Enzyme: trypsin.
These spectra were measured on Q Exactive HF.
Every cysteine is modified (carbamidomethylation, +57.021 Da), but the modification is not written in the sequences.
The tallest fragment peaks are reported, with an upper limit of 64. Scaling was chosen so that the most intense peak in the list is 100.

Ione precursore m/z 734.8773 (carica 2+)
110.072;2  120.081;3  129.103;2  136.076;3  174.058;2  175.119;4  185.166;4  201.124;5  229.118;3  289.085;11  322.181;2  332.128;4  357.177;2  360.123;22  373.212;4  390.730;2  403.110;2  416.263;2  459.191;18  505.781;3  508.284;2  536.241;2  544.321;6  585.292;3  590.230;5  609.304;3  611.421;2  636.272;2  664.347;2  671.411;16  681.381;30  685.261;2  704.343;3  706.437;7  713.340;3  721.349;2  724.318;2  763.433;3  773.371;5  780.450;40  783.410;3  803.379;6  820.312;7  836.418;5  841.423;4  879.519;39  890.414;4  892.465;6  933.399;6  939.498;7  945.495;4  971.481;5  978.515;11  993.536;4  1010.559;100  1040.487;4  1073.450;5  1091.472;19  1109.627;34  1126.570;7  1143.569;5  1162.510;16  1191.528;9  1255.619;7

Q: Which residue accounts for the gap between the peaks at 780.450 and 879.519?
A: That is a gap of 99.069, so it matches valine (V) (residue mass 99.068).

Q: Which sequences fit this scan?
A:
1. (+42.01)-MDAVMVVHQLQR 99%

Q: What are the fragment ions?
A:
110.072	imm. H
174.058	b1
175.119	y1
289.085	b2
332.128	a3
360.123	b3
390.730	y6(2+)
416.263	y3
459.191	b4
505.781	y8(2+)
544.321	y4
590.230	b5
681.381	y5
780.450	y6
879.519	y7
993.536	y8-NH3
1010.559	y8
1109.627	y9

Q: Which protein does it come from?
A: Uncharacterized protein (BN1205_081170, B9QES7, Toxoplasma gondii), residues 1 to 12.

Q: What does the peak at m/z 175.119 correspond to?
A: The identity of the m/z 175.119 peak is y1: the last residue (R), charge 1+.